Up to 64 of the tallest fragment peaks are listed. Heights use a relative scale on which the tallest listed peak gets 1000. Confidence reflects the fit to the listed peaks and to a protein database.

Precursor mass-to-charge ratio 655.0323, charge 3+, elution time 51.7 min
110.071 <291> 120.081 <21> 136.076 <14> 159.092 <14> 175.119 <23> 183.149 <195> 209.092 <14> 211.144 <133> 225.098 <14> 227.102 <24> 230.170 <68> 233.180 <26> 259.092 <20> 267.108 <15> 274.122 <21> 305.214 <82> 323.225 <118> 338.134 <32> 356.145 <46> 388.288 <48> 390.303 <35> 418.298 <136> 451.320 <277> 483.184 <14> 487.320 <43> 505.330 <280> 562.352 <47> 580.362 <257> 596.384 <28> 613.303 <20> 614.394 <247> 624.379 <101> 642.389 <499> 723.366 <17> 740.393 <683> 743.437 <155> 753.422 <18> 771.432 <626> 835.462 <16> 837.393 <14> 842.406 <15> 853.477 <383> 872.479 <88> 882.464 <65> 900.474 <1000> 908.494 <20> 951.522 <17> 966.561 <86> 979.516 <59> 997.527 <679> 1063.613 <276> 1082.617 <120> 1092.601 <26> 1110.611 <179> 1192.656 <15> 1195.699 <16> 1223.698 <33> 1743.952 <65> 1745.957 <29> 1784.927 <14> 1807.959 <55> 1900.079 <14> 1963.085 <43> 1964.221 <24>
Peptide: [TMTpro]-LSHEEPLLC[Carbamidomethyl]EK[TMTpro], probability 99%
Molecular formula: C74[13C]14H145N17[15N]4O26S
Explained intensity: 92%
Bonds covered: 10 of 10
Neutral mass: 1962.075 Da
Residues whose order the peaks leave open: none
Matched peaks:
110.071 <291>(imm(H)) 120.081 <21>(?) 136.076 <14>(?) 159.092 <14>(?) 175.119 <23>(?) 183.149 <195>(internal PL-CO) 209.092 <14>(internal EP-H2O) 211.144 <133>(internal PL) 225.098 <14>(internal SH) 227.102 <24>(internal EP) 230.170 <68>(?) 233.180 <26>(?) 259.092 <20>(internal EE) 267.108 <15>(internal HE) 274.122 <21>(internal LC[Carbamidomethyl]) 305.214 <82>(tag ion) 323.225 <118>(?) 338.134 <32>(internal EEP-H2O) 356.145 <46>(internal EEP) 388.288 <48>(?) 390.303 <35>(a1) 418.298 <136>(b1) 451.320 <277>(y1) 483.184 <14>(internal SHEE) 487.320 <43>(b2-H2O) 505.330 <280>(b2) 562.352 <47>(y2-H2O) 580.362 <257>(y2) 596.384 <28>(?) 613.303 <20>(internal PLLC[Carbamidomethyl]E) 614.394 <247>(a3) 624.379 <101>(b3-H2O) 642.389 <499>(b3) 723.366 <17>(y3-NH3) 740.393 <683>(y3) 743.437 <155>(a4) 753.422 <18>(b4-H2O) 771.432 <626>(b4) 835.462 <16>(y4-H2O) 837.393 <14>(?) 842.406 <15>(?) 853.477 <383>(y4) 872.479 <88>(a5) 882.464 <65>(b5-H2O) 900.474 <1000>(b5) 908.494 <20>(?) 951.522 <17>(?) 966.561 <86>(y5) 979.516 <59>(b6-H2O) 997.527 <679>(b6) 1063.613 <276>(y6) 1082.617 <120>(a7) 1092.601 <26>(b7-H2O) 1110.611 <179>(b7) 1192.656 <15>(y7) 1195.699 <16>(a8) 1223.698 <33>(b8) 1743.952 <65>(?) 1745.957 <29>(?) 1784.927 <14>(?) 1807.959 <55>(?) 1900.079 <14>(?) 1963.085 <43>(parent) 1964.221 <24>(?)

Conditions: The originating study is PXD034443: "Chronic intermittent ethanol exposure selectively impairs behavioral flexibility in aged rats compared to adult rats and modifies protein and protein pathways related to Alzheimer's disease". Sample organism: Rattus norvegicus. Sample details: material: hippocampus; time: young adult (8 weeks old at start); tmt mix: ethanol gavage and water gavage rats; fraction: 21. Proteins were cut into peptides with trypsin. MS instrument: Q Exactive HF.